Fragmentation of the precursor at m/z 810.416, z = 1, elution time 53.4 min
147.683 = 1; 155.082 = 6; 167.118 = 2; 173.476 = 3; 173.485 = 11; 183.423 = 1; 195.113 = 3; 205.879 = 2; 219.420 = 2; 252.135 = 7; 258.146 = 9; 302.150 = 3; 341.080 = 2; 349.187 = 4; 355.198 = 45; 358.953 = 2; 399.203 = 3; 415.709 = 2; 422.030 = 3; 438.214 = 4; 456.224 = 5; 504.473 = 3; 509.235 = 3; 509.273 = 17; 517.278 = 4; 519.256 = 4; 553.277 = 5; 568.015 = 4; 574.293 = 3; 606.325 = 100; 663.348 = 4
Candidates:
#1 FGPPGPPAA (near certain, 99%)
Monoisotopic mass: 809.4072 Da
Explained intensity: 83%
Protein: Inter-alpha-trypsin inhibitor heavy chain H4 (ITIH4, Q3T052)
Peak identities:
155.082,internal GP
167.118,internal PP-CO
195.113,internal PP
252.135,internal GPP
258.146,y3
302.150,b3
349.187,internal PPGP
355.198,y4
399.203,b4
438.214,b5-H2O
456.224,b5
509.273,y6
517.278,internal PPGPPA
553.277,b6
606.325,y7
663.348,y8

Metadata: Taxonomy: Homo sapiens. Sample preparation did not include digestion with a protease. The mass spectrometer was Orbitrap Fusion.